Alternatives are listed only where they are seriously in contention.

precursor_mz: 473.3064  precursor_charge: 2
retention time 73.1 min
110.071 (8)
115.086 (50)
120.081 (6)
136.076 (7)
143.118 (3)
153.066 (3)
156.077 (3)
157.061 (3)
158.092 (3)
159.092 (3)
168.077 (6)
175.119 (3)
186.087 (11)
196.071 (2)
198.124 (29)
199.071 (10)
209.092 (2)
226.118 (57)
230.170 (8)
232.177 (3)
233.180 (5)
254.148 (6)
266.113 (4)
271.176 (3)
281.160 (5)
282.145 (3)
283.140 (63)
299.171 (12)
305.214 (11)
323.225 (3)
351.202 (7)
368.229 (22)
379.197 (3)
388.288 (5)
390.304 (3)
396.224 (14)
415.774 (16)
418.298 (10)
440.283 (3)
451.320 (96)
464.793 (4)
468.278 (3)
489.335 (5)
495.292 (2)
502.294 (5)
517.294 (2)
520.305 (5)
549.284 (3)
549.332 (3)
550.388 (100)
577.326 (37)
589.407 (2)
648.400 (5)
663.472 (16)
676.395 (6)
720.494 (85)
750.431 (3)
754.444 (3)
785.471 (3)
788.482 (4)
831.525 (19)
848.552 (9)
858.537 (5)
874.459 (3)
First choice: APGLGVK[TMTpro], about even, 40% / APGGLVK[TMTpro], less likely, 10% / none of these, about even, 50%
The peaks leave doubt about the order of one residue pair.
Identified fragments (top candidate):
* 550.39 = y2
* 451.32 = y1
* 720.49 = y4
* 226.12 = b3
* 198.12 = a3
* 368.23 = a5
* 396.22 = b5
* 305.21 = tag ion
* 464.79 = p-NH3^2+
* 495.29 = b6

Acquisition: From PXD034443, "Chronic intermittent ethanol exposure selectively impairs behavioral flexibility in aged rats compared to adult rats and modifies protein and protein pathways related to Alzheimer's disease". The analysed material came from Rattus norvegicus. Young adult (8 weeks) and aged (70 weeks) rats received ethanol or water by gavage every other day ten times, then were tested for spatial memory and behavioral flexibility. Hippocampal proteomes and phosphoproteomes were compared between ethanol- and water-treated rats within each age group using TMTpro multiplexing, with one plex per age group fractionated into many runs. Conditions of this sample: material: hippocampus; time: aged (70 weeks old at start); tmt mix: ethanol gavage and water gavage rats; fraction: 18. Proteins were digested with trypsin. What were the spectra measured on? Q Exactive HF.